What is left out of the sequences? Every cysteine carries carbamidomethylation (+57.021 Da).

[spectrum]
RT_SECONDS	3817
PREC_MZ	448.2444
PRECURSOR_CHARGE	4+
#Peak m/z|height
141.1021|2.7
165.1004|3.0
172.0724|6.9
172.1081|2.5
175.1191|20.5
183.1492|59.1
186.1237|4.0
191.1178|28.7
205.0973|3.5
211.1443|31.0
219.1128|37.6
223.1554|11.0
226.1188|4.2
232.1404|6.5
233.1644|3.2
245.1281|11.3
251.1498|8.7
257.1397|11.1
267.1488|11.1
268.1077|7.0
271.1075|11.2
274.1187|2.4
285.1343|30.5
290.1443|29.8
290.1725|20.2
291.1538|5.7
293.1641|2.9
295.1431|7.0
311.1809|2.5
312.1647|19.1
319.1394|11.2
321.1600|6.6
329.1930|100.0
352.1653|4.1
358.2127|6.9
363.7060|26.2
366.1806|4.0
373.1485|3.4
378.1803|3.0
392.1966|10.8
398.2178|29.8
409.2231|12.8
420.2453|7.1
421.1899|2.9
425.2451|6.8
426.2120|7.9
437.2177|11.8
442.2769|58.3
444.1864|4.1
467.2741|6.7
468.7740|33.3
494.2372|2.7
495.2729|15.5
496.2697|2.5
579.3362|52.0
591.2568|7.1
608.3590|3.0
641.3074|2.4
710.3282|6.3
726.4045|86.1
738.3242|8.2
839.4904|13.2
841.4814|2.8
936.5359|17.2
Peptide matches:
* FAAFFGNVPIFHIPGR (confidence 99%)
Monoisotopic mass: 1788.9464 Da
Precursor mass error: +1.2 ppm
Cleavages seen: 11 of 15
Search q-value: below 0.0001
Source protein: Pre-mRNA-splicing factor ATP-dependent RNA helicase PRP16 (DHX38, Q92620)
Residues: 692-707
Annotated peaks: 329.1930 is y3; 726.4045 is y6; 183.1492 is int(PI-CO); 442.2769 is y4; 579.3362 is y5; 219.1128 is b2; 468.7740 is y8++; 211.1443 is int(PI); 285.1343 is int(FH); 398.2178 is int(IFH); 191.1178 is a2; 363.7060 is y6++; 175.1191 is y1; 290.1725 is y5++; 312.1647 is y3-NH3; 936.5359 is y8; 495.2729 is int(PIFH); 839.4904 is y7; 409.2231 is a4; 437.2177 is b4; 319.1394 is int(FGN); 257.1397 is int(FH-CO); 267.1488 is int(FF-CO); 223.1554 is int(HI-CO); 251.1498 is int(HI); 738.3242 is b7-NH3; 420.2453 is y7++; 295.1431 is int(FF); 358.2127 is int(PIF); 172.0724 is int(GN); 232.1404 is y2; 352.1653 is int(FFG); 366.1806 is int(AFF); 205.0973 is int(FG); 165.1004 is y3++; 608.3590 is int(PIFHI); 311.1809 is y3-H2O; 641.3074 is b6

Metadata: The material is from Homo sapiens. The enzyme used for digestion was trypsin. MS2 spectra: HCD, acquired on Q Exactive HF.